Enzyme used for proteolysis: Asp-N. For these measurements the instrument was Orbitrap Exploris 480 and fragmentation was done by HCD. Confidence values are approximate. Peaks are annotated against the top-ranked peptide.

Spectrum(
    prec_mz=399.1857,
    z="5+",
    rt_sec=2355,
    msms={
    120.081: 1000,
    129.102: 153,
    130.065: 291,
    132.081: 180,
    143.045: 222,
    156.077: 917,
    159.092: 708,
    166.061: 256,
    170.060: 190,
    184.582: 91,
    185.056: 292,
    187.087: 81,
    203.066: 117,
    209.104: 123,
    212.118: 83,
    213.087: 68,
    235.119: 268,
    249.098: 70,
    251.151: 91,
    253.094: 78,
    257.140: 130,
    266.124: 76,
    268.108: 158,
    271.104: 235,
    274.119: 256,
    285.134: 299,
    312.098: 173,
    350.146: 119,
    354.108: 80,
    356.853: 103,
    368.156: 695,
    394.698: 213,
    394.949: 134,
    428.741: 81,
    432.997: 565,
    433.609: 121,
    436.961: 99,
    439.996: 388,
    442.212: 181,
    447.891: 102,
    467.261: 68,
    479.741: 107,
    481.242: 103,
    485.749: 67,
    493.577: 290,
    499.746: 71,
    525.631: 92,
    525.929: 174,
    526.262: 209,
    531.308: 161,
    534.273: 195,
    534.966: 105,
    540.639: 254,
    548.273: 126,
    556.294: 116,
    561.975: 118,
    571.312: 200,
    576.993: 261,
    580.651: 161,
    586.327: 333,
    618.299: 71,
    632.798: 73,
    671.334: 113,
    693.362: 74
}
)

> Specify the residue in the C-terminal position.
H = histidine.

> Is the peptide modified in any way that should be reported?
No.

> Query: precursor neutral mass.
First m/z − 1.00728, then × 5: 1990.892 Da.

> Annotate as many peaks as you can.
156.077 y1, 159.092 W immonium, 184.582 y3++, 203.066 a2, 253.094 y2-H2O, 271.104 y2, 350.146 y3-H2O, 368.156 y3, 442.212 y7++, 447.891 y11+++, 481.242 y4, 493.577 y12+++, 525.929 y13+++, 526.262 y13+++ iso1, 618.299 y5, 671.334 y11++, 693.362 int. PHAHLH

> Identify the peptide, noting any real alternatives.
DDWPHAHLHHQHLPDH
Posterior probability: 99%
Competing matches: -